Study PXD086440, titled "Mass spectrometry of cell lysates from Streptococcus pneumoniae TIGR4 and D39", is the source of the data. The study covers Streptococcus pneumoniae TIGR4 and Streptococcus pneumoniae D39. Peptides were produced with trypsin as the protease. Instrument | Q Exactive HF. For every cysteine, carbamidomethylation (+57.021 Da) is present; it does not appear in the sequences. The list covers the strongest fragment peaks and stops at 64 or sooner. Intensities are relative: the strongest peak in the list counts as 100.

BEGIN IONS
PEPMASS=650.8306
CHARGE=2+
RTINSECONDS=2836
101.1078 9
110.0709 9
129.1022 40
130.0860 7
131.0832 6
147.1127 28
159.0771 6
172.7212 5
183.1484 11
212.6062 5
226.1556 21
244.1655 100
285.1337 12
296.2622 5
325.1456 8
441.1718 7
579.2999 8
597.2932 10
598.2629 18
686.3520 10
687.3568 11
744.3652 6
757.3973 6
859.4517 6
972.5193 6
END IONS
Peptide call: TGTTVHFTPDPK (90%)
PTMs: none; Formula: C58H89N15O19; Calculated mass: 1299.6459 Da; Precursor error: +0.6 ppm
Fragment annotation: 101.11 [immonium K]; 110.07 [immonium H]; 129.10 [y(1)-H2O]; 130.09 [y(1)-NH3]; 131.08 [a(2)]; 147.11 [y(1)]; 159.08 [b(2)]; 226.16 [y(2)-H2O]; 244.17 [y(2)]; 285.13 [internal HF]; 597.29 [b(6)]; 686.35 [y(6)-H2O]; 744.37 [b(7)]